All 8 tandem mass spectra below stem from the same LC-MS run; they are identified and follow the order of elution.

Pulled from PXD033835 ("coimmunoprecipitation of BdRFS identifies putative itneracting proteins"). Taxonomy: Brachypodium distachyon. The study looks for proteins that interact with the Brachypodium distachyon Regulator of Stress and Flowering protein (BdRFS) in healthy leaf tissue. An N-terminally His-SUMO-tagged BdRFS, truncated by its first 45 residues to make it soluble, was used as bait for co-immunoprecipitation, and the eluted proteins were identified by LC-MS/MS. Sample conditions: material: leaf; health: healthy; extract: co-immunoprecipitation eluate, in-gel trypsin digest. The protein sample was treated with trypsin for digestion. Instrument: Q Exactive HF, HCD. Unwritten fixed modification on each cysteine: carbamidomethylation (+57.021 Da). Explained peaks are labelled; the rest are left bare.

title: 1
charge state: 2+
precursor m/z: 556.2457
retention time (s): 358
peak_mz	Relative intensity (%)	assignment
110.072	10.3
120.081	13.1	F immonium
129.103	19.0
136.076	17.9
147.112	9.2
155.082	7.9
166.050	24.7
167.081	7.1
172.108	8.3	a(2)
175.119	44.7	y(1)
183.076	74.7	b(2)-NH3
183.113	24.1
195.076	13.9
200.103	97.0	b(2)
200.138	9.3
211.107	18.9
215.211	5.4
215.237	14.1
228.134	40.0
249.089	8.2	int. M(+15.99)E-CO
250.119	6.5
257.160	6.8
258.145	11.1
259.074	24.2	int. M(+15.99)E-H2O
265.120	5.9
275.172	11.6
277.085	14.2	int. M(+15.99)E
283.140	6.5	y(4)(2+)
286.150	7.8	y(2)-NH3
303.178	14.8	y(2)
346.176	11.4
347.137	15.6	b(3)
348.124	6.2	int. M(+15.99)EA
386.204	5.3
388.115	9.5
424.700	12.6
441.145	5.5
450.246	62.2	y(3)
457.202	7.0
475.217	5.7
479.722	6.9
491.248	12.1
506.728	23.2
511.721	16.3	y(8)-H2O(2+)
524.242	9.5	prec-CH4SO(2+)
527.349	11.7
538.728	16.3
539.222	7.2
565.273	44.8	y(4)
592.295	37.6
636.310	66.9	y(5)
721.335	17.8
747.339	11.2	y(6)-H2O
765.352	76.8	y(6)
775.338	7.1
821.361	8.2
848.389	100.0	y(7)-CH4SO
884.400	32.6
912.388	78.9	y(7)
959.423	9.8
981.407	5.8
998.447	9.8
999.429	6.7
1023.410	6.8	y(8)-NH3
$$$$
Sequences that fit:
  AQM(+15.99)EADFQR - 99%

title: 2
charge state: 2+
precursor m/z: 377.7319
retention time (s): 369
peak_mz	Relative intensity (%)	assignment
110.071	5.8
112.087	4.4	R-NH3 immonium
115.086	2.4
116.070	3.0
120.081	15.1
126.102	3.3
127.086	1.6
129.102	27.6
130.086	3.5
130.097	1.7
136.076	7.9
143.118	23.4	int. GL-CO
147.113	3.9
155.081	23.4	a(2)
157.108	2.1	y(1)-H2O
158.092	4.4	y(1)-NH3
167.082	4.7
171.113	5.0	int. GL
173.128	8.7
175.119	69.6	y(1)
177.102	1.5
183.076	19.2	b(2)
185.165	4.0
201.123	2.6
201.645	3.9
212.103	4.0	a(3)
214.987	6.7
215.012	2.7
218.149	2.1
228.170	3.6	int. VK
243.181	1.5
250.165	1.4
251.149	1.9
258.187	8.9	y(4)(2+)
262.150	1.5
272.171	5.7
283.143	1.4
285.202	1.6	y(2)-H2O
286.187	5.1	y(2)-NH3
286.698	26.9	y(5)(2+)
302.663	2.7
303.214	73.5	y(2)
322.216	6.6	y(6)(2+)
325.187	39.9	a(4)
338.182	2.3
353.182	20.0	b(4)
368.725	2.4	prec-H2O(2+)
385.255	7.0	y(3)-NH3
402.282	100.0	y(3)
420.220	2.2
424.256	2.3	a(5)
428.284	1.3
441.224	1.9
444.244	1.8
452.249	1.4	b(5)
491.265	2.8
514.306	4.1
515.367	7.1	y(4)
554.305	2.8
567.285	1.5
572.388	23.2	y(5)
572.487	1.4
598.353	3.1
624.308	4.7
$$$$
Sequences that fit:
  (-17.03)-QAGLVKR - 99%

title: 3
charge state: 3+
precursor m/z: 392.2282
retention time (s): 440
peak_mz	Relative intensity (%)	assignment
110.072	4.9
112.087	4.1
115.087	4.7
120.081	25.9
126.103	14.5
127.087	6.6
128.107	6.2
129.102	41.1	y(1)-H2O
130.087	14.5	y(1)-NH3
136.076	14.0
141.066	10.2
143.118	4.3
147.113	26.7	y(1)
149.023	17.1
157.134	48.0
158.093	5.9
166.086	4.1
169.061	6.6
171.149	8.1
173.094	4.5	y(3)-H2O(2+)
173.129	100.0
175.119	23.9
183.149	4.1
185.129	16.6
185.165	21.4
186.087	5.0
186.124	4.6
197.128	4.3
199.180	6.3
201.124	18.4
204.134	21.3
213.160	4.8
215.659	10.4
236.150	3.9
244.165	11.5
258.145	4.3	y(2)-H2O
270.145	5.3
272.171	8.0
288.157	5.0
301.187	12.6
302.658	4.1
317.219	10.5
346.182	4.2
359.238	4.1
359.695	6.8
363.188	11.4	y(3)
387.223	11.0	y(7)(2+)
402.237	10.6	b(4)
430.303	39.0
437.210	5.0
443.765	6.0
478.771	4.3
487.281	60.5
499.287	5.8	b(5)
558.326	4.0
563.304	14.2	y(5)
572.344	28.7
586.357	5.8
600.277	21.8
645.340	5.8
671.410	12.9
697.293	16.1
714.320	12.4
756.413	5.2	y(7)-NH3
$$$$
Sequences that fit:
  SKVSPLSLSEK - 90%

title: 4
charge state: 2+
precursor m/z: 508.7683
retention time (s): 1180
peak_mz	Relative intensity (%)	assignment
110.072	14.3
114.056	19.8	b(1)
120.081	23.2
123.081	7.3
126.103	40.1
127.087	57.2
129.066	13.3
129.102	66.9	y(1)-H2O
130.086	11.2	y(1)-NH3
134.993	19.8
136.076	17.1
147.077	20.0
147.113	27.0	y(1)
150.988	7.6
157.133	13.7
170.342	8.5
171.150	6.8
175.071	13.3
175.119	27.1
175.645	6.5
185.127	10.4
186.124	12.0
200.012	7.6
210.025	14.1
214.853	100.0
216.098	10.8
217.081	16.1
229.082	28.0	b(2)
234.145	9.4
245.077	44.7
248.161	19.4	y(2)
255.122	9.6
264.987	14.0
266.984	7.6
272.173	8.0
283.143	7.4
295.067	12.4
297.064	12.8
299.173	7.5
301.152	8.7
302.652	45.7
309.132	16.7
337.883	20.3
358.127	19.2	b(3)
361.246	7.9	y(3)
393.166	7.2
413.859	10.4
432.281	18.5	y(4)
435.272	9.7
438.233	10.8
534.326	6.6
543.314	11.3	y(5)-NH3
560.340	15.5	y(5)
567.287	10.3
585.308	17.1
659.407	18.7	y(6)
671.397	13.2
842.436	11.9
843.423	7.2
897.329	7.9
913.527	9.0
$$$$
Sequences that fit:
  (+42.01)-ADEVQALTK - 99%

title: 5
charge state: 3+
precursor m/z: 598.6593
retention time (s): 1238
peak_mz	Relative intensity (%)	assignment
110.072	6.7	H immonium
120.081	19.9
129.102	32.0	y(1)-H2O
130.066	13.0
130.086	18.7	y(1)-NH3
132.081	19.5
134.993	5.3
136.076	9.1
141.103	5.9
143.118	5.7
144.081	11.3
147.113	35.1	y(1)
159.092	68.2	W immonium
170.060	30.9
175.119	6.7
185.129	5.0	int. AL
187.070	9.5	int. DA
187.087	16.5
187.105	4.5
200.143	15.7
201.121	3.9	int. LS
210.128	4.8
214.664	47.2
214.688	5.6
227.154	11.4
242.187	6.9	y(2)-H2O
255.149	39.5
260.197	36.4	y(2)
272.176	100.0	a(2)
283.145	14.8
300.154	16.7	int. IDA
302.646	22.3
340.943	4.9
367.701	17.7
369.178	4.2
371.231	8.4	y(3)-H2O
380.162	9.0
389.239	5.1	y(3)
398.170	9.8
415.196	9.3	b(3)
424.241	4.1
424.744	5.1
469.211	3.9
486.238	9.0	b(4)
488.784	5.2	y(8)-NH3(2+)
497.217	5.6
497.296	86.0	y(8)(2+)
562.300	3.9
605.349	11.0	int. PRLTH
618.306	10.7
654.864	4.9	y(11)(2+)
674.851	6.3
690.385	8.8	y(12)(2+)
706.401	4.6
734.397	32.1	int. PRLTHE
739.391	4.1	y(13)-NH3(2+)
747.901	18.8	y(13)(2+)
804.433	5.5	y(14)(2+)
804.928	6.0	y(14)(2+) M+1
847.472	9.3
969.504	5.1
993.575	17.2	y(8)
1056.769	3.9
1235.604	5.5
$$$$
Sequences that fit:
  WIDALSDPRLTHEIK - 99%

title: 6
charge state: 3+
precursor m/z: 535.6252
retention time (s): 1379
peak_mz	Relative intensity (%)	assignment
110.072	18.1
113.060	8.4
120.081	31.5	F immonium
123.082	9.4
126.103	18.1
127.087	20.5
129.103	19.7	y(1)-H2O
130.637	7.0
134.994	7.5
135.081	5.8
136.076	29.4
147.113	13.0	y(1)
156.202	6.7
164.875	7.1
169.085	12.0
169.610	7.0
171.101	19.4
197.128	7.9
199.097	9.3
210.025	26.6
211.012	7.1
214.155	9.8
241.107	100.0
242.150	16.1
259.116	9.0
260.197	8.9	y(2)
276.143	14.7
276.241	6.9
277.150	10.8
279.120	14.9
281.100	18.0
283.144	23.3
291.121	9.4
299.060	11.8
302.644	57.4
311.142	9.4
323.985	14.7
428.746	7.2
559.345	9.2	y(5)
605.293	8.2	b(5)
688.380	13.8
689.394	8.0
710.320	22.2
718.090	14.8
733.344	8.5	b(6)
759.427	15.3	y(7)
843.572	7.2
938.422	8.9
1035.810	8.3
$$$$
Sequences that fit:
  KFAEEQLAEDLALK - 90%

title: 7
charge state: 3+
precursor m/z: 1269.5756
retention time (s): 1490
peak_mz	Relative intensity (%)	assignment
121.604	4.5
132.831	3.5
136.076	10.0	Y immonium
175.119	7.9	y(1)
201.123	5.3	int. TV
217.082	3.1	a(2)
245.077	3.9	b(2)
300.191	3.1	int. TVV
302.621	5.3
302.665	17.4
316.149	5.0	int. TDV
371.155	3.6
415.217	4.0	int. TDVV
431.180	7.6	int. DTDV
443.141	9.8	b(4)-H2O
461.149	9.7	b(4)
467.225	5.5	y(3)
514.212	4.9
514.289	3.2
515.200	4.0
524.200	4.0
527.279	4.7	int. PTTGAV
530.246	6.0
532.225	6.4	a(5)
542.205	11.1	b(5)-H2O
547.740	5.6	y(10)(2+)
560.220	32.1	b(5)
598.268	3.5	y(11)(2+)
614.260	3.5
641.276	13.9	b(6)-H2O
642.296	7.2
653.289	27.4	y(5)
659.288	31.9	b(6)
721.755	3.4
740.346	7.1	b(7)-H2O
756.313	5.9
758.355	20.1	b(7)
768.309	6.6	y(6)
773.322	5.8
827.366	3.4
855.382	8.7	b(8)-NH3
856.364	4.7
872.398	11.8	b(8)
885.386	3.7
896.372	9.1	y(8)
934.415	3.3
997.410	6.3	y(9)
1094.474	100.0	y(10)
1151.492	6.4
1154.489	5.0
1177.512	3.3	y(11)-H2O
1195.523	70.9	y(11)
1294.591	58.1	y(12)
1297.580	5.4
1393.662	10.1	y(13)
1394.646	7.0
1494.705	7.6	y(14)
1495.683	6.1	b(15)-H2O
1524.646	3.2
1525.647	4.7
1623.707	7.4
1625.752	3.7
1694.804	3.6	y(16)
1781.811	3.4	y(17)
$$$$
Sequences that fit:
  EDTDVVVNPTTGAVDEYGYSAETVVTPTGADGEYER - 99%

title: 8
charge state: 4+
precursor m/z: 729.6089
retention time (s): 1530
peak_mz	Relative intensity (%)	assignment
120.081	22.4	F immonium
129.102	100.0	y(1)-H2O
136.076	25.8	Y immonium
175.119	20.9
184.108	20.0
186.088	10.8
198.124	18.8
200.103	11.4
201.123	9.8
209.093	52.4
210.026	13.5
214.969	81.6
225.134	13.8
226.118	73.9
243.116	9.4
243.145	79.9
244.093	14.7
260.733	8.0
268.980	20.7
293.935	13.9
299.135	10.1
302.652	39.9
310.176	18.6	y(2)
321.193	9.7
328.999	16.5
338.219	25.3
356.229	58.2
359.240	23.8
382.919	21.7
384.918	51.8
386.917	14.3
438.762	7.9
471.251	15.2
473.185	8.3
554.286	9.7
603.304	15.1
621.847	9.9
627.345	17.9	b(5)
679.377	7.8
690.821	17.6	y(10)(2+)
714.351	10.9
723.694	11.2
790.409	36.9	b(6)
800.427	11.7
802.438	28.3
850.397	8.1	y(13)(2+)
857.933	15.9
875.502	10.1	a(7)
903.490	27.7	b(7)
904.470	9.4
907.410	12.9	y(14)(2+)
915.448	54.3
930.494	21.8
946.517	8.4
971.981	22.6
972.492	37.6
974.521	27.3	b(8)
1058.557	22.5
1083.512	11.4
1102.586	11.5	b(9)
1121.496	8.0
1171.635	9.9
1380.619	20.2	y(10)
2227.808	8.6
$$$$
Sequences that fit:
  LLREDYLAQNAFTPYDKYCPFYK - 90%